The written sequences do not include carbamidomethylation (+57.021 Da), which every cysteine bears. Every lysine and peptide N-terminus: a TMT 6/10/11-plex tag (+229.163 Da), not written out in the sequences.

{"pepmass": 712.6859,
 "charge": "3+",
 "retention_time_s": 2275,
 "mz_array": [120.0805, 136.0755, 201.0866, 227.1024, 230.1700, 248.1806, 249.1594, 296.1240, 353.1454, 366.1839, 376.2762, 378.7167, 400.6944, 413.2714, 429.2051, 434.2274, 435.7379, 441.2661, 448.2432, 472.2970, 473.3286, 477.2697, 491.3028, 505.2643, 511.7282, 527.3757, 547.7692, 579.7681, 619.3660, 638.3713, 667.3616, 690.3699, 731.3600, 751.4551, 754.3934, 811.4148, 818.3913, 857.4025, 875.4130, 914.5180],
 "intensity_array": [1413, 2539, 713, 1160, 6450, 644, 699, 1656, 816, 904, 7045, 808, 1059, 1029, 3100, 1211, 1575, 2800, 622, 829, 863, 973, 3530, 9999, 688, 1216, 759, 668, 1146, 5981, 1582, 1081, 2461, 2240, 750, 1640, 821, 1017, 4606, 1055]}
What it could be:
  M[+15.9949]GAPESGM[+15.9949]AEYLFDK (firm, 99%)
Modified residues: oxidation on M1 and oxidation on M8; Chemical formula: C88[13C]8H148N18[15N]2O30S2; Calculated mass: 2135.0321 Da; Precursor error: +1.8 ppm; Share of listed intensity explained: 75%; Backbone bonds with an ion: 10 of 14; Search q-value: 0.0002; Order not fixed by the main ion series: M1-G2, P4-E5, M8-E10
Peak identities: 376.2762 is y1+; 491.3028 is y2+; 638.3713 is y3+; 751.4551 is y4+; 914.5180 is y5+; 434.2274 is b2+; 505.2643 is b3+; 731.3600 is b5+; 818.3913 is b6+; 875.4130 is b7+; 441.2661 is b3-CH4SO+; 667.3616 is b5-CH4SO+; 754.3934 is b6-CH4SO+; 811.4148 is b7-CH4SO+; 857.4025 is b7-H2O+; 477.2697 is a3+; 201.0866 is internal-AE; 227.1024 is internal-PE; 120.0805 is immonium F; 136.0755 is immonium Y; 230.1700 is tag ion

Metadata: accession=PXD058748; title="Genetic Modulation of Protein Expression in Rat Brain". Sample: Rattus norvegicus. Experimental condition: material: whole brain. For digestion, trypsin was used. MS2 spectra: HCD, acquired on Orbitrap Fusion.